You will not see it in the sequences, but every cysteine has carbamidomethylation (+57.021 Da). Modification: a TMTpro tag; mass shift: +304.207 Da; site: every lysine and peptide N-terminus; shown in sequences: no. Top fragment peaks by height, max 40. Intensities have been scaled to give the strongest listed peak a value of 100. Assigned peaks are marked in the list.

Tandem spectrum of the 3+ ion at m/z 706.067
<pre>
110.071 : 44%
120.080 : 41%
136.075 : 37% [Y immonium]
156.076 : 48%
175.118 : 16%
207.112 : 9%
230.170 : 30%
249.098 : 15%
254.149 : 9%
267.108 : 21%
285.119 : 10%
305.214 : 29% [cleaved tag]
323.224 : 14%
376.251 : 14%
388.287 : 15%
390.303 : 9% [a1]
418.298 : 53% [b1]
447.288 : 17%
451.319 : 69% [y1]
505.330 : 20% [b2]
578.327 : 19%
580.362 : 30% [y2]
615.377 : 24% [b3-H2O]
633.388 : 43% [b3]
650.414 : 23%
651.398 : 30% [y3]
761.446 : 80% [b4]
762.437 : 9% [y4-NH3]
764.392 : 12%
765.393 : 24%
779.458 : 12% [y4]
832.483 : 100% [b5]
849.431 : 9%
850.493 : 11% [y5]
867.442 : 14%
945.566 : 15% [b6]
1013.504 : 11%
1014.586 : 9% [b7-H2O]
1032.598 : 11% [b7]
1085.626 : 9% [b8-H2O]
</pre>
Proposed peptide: ISQQALSAYAQAEK
Match confidence: 99%
Modified residues: only the fixed ones
Calculated monoisotopic mass: 2115.1821 Da
Share of listed intensity explained: 59%
From protein: Tetratricopeptide repeat protein 5 (Ttc5, Q99LG4)
Protein positions: 202-215
Stretches of unproven order: A8-Y9

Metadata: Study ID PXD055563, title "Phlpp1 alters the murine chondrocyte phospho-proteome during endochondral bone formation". The specimen is from Mus musculus. Sample details: material: chondrocytes; extract: total protein (unenriched); fraction: 09. Digestion of the proteins employed trypsin. The instrument was Orbitrap Fusion Lumos.